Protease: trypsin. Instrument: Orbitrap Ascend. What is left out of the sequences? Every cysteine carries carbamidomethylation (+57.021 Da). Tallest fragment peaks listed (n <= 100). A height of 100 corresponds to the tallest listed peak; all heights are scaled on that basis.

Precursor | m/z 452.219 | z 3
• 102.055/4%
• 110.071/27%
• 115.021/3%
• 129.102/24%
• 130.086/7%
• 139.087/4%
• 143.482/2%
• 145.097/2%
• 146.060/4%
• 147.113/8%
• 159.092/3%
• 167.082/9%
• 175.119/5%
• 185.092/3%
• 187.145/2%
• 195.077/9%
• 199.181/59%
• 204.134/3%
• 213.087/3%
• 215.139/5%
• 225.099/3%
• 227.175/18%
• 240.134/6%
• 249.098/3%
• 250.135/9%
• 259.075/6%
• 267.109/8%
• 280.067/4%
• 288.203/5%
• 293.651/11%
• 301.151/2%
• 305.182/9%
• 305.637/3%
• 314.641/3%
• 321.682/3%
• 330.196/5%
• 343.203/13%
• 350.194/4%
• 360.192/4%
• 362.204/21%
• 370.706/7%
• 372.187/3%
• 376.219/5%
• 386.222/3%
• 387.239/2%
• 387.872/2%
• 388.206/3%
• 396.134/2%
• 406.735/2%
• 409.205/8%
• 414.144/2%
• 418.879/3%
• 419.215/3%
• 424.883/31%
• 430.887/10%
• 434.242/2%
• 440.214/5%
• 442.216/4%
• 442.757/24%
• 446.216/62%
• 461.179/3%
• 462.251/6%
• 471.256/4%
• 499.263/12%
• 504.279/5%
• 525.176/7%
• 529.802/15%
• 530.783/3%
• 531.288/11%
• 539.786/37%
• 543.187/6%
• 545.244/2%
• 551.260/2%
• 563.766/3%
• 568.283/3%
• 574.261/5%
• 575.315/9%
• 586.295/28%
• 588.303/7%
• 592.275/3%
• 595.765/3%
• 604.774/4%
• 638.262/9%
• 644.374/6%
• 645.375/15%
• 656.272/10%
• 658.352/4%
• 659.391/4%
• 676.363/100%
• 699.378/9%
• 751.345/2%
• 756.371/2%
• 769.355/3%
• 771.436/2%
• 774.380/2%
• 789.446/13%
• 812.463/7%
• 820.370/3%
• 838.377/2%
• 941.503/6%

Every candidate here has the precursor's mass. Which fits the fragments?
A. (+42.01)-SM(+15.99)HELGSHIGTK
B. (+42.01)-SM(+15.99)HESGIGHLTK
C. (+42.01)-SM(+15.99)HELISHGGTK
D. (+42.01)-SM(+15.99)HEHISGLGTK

(+42.01)-SM(+15.99)HELISHGGTK, candidate C.

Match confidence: 85%
Peak assignments: {"y1": 147.113, "y3": 305.182, "y4": 362.204, "y5": 499.263, "y5^2": 250.135, "y6": 586.295, "y6^2": 293.651, "y7": 699.378, "y7^2": 350.194, "y8": 812.463, "y8^2": 406.735, "y9": 941.503, "y9^2": 471.256, "y10^2": 539.786, "y10^3": 360.192, "y11^3": 409.205, "b3": 414.144, "b4": 543.187, "b5": 656.272, "b6": 769.355, "b11^2": 604.774, "y1-18": 129.102, "y1-17": 130.086, "y6-18": 568.283, "y9-18^2": 462.251, "y10-18^2": 530.783, "b2-64": 213.087, "b2-18": 259.075, "b3-18": 396.134, "b4-18": 525.176, "b5-64": 592.275, "b5-18": 638.262, "b6-18": 751.345, "b7-18": 838.377, "b10-18^2": 545.244, "b11-18^2": 595.765, "a1": 102.055, "precursor-64^3": 430.887, "precursor-18^3": 446.216, "immonium H": 110.071}